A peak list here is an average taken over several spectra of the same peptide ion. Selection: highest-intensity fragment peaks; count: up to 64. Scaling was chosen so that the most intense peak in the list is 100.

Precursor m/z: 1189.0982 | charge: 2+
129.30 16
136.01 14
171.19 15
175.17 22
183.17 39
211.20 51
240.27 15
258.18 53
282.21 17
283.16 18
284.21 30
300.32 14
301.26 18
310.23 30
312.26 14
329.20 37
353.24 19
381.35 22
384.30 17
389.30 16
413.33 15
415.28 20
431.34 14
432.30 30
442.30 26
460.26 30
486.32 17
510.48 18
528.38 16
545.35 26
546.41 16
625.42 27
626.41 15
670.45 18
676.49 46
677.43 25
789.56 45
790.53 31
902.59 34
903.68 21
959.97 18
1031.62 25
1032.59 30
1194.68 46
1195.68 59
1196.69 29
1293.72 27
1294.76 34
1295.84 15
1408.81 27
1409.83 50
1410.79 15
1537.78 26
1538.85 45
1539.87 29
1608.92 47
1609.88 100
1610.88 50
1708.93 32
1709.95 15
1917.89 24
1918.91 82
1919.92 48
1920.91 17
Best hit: SGLMAPLVAEDVYEIIMNNAAR [firm]
Mods: none
Intensity explained: 39%
Residues the ladder does not order: S1-L3, P6-L7, N19-A21
Peak annotations: 175.17 y1, 431.34 y4, 545.35 y5, 676.49 y6, 789.56 y7, 902.59 y8, 1031.62 y9, 1194.68 y10, 1293.72 y11, 1408.81 y12, 1537.78 y13, 1608.92 y14, 1917.89 y17, 959.97 y17++, 258.18 b3, 389.30 b4, 460.26 b5, 670.45 b7, 300.32 y3-NH3, 413.33 y4-H2O, 528.38 y5-NH3, 240.27 b3-H2O, 442.30 b5-H2O, 432.30 a5, 136.01 imm Y, 677.43 y6 isotope, 903.68 y8 isotope

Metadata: Sample origin: Zea mays. The data were collected using HCD fragmentation. Low-resolution MS/MS; allow 0.5 m/z on fragment masses.